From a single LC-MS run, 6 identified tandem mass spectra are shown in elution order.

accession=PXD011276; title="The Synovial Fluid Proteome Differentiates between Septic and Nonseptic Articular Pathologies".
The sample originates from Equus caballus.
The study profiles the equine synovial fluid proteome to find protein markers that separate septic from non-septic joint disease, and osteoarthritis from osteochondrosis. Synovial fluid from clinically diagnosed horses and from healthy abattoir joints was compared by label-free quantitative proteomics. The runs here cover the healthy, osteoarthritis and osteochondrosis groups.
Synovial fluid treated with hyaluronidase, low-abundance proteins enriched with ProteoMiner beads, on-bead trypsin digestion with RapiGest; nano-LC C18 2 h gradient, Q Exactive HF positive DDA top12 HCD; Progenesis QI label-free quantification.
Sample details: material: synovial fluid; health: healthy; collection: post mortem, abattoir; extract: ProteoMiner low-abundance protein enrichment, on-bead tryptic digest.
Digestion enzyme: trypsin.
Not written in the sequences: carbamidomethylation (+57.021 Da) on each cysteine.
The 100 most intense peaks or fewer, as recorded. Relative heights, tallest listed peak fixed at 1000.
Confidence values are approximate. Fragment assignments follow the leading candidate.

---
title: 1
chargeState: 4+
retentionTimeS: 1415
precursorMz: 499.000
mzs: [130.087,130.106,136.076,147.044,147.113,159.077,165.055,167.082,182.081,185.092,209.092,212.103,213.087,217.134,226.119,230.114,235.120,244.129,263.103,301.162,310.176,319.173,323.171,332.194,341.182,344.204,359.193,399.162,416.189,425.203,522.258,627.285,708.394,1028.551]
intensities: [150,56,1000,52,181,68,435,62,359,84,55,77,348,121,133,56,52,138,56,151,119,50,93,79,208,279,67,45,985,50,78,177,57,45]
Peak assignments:
- immonium Y, 136.08
- y1+, 182.08
- int. DP-CO, 185.09
- int. PN, 212.10
- int. DP, 213.09
- int. PH, 235.12
- int. DK, 244.13
- b3+, 301.16
- y2+, 310.18
- int. PDK, 341.18
- b4-NH3+, 399.16
- b4+, 416.19
- y3+, 425.20
- y4+, 522.26
- b6+, 627.29
Sequences that fit:
1. SGRDPNHFRPHGLPDKY (0.90)
PTMs: none; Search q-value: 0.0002

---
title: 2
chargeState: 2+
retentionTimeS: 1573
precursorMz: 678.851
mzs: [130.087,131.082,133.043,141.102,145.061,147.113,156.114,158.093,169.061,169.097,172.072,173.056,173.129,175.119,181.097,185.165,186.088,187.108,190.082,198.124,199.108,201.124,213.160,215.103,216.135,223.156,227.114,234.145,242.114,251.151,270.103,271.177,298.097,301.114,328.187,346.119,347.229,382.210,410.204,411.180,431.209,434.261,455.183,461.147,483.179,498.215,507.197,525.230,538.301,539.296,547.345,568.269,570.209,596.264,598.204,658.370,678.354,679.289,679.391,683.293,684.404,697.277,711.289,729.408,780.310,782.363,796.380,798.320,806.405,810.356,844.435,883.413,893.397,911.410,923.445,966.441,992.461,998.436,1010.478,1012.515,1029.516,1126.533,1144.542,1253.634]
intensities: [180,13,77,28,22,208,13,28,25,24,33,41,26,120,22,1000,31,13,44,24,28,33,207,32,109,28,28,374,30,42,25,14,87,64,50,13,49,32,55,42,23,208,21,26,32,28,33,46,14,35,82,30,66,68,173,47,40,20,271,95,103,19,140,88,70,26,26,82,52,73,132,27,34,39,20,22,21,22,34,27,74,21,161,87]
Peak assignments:
- y1-NH3+, 130.09
- immonium C(cam), 133.04
- int. DG-CO, 145.06
- y1+, 147.11
- int. GQ-CO, 158.09
- int. DG, 173.06
- int. IS-CO, 173.13
- a2+, 185.17
- int. GQ, 186.09
- int. VD-CO, 187.11
- int. IS, 201.12
- b2+, 213.16
- int. VD, 215.10
- y2-H2O+, 216.14
- int. HI-CO, 223.16
- y2+, 234.15
- int. HI, 251.15
- int. CH-CO, 270.10
- int. CH, 298.10
- int. DGQ, 301.11
- b3+, 328.19
- int. GQC, 346.12
- y3+, 347.23
- int. CHI, 411.18
- y4+, 434.26
- int. DGQC, 461.15
- int. GQCH, 483.18
- int. CHIS, 498.22
- y5+, 547.35
- y6+, 684.40
- a7+, 782.36
- b7+, 810.36
- y7+, 844.44
- b8+, 923.45
- b9-H2O+, 992.46
- b9+, 1010.48
- y9+, 1029.52
- y10-H2O+, 1126.53
- y10+, 1144.54
Sequences that fit:
1. LVDGQCHISLSK (0.99)
PTMs: only the fixed ones; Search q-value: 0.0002

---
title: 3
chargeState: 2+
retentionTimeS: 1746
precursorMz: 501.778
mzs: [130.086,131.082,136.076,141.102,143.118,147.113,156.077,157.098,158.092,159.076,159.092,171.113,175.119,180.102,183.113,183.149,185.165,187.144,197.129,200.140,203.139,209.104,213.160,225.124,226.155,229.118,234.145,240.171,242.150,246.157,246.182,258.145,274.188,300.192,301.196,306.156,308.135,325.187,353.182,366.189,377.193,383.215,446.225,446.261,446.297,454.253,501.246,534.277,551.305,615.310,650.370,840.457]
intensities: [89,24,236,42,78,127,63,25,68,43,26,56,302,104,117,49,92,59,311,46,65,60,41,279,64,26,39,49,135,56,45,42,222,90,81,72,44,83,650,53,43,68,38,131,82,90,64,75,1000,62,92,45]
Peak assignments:
- y1-NH3+, 158.09
- y1+, 175.12
- a2+, 197.13
- int. AH, 209.10
- b2+, 225.12
- int. LQ, 242.15
- y2+, 246.16
- int. PAH, 306.16
- a3+, 325.19
- b3+, 353.18
- y3-NH3+, 366.19
- int. PAHA, 377.19
- y3+, 383.22
- y8++, 446.26
- y4+, 454.25
- y5-NH3+, 534.28
- y5+, 551.31
- y6+, 650.37
Sequences that fit:
1. (pyro)-QLQVPAHAR (0.99)
PTMs: cyclisation to pyroglutamate on the N-terminus; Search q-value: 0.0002

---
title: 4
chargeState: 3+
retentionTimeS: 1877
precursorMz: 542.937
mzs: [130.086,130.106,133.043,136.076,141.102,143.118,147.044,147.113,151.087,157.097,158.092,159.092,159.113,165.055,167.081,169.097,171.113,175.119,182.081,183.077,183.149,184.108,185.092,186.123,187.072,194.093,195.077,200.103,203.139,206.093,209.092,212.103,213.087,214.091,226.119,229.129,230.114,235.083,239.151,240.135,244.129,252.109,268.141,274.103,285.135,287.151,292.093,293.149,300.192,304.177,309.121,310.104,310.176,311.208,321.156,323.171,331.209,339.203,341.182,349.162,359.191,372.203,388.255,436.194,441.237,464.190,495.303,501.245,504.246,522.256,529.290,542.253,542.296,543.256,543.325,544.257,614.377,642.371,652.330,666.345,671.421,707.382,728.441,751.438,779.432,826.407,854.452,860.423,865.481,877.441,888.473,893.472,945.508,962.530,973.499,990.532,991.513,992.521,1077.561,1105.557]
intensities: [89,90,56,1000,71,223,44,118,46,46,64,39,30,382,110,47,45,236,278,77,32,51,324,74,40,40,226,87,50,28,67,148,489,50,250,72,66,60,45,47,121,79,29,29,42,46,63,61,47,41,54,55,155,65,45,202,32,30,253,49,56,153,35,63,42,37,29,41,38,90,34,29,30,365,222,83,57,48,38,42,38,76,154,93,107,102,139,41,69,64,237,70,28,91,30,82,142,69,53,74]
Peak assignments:
- immonium Y, 136.08
- y1+, 182.08
- a2+, 185.09
- b2-H2O+, 195.08
- b2+, 213.09
- b2+ isotope, 214.09
- int. PAG, 226.12
- y2-NH3+, 293.15
- b3-H2O+, 309.12
- b3-NH3+, 310.10
- y2+, 310.18
- int. PAGL, 339.20
- int. PDK, 341.18
- int. PNH, 349.16
- a4+, 436.19
- int. HFR, 441.24
- b4+, 464.19
- y4-H2O+, 504.25
- y4+, 522.26
- int. PNHFR, 652.33
- a10+, 1077.56
- b10+, 1105.56
Sequences that fit:
1. DPNHFRPAGLPDKY (0.90)
PTMs: none; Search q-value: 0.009

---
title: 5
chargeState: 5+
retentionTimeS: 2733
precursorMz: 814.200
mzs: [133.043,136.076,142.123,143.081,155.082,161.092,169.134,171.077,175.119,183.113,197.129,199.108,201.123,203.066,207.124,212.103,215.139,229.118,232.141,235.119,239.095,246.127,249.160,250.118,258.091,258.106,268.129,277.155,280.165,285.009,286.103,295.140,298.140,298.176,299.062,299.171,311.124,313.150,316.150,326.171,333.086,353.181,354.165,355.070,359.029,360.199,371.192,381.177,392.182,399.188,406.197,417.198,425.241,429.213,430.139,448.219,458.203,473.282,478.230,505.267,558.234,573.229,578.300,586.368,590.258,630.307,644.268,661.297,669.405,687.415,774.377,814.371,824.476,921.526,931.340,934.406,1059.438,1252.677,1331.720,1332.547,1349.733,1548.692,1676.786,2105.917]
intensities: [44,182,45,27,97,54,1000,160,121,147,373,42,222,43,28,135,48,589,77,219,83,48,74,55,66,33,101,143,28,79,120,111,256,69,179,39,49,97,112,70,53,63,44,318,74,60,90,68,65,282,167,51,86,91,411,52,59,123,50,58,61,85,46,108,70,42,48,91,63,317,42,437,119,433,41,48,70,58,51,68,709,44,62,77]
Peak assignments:
- immonium C(cam), 133.04
- immonium Y, 136.08
- y1+, 175.12
- a2+, 201.12
- int. PGG, 212.10
- b2+, 229.12
- y2+, 232.14
- int. TPV-H2O, 280.17
- b3-H2O+, 298.14
- int. TPV, 298.18
- int. NAL, 299.17
- int. PGGT, 313.15
- b3+, 316.15
- int. CGD, 333.09
- y3+, 360.20
- b4-H2O+, 399.19
- b4+, 417.20
- int. PPSF, 429.21
- int. PCGD, 430.14
- y4+, 473.28
- y5+, 586.37
- int. PGGTYN, 590.26
- y6-H2O+, 669.41
- y6+, 687.42
- y7+, 824.48
- y8+, 921.53
- y11+, 1252.68
- y12-H2O+, 1331.72
- y12+, 1349.73
Sequences that fit:
1. IDSTPVPGGTYNALCIKDEEKPCGDPPSFPHTILQGR (0.90)
PTMs: only the fixed ones; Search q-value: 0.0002

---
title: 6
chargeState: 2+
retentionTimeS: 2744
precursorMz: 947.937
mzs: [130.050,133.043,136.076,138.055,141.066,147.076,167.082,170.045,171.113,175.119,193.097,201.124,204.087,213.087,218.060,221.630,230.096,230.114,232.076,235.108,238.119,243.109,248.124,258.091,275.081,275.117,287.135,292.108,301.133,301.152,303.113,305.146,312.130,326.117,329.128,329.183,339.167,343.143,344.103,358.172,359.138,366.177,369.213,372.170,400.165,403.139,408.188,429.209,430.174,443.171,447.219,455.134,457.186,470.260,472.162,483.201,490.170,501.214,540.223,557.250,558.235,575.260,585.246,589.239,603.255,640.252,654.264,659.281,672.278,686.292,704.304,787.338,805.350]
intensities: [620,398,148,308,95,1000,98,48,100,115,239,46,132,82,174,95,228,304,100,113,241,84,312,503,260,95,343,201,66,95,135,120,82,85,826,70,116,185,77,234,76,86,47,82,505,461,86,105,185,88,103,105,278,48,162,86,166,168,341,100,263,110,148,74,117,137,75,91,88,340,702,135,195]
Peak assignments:
- y1-NH3+, 130.05
- a1+, 133.04
- y1+, 147.08
- int. SI, 201.12
- b2+, 218.06
- int. PC-CO, 230.10
- y2-H2O+, 230.11
- int. CA, 232.08
- int. GGQ, 243.11
- y2+, 248.12
- int. PC, 258.09
- b3+, 275.08
- y3-H2O+, 287.14
- int. AAGT, 301.15
- int. CAA, 303.11
- y3+, 305.15
- int. PCA, 329.13
- int. QSI, 329.18
- y4-H2O+, 358.17
- int. TPC, 359.14
- int. PCAA, 400.17
- b4+, 403.14
- y5-H2O+, 429.21
- int. TPCA, 430.17
- y5+, 447.22
- int. PCAAG, 457.19
- b5-H2O+, 472.16
- b5+, 490.17
- int. PCAAGT, 558.24
- a6+, 575.26
- b6-H2O+, 585.25
- y6-H2O+, 589.24
- b6+, 603.26
- b7-H2O+, 672.28
- y7-H2O+, 686.29
- y7+, 704.30
- y8-H2O+, 787.34
- y8+, 805.35
Sequences that fit:
1. CGGQSISVTSITPCAAGTQ (0.99)
PTMs: only the fixed ones; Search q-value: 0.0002